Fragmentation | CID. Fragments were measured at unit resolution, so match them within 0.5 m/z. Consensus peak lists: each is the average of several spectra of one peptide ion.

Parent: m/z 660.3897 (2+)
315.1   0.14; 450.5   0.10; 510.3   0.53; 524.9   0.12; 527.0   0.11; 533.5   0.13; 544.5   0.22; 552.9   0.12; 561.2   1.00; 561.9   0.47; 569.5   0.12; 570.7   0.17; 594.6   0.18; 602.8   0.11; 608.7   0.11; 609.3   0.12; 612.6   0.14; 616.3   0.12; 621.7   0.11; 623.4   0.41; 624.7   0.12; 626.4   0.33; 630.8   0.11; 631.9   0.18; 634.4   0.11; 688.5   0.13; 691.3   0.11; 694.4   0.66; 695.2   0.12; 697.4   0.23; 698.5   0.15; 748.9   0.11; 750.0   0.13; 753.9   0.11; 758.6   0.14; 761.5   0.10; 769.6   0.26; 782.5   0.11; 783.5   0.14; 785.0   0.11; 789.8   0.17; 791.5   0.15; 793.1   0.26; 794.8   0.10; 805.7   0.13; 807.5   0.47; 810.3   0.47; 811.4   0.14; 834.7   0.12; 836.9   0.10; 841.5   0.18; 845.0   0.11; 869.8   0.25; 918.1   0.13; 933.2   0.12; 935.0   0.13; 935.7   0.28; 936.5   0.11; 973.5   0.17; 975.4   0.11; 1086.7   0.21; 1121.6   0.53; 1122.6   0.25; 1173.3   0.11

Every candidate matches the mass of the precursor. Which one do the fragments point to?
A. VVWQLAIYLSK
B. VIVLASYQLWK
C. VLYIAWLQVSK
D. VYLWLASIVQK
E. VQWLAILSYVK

VVWQLAIYLSK, option A. Matches among the b and y ions: 13 for A, 1 for B, 2 for C, 3 for D and 4 for E.

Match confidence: secure, 99%
Ion assignments:
y9++ 561.2
y6+ 694.4
y4+ 510.3
y9+ 1121.6
y7+ 807.5
y5+ 623.4
b5+ 626.4
y8+ 935.7
y9+ 13C 1122.6
b6+ 697.4
b9+ 1086.7
b8+ 973.5
b5-NH3+ 609.3
a7+ 782.5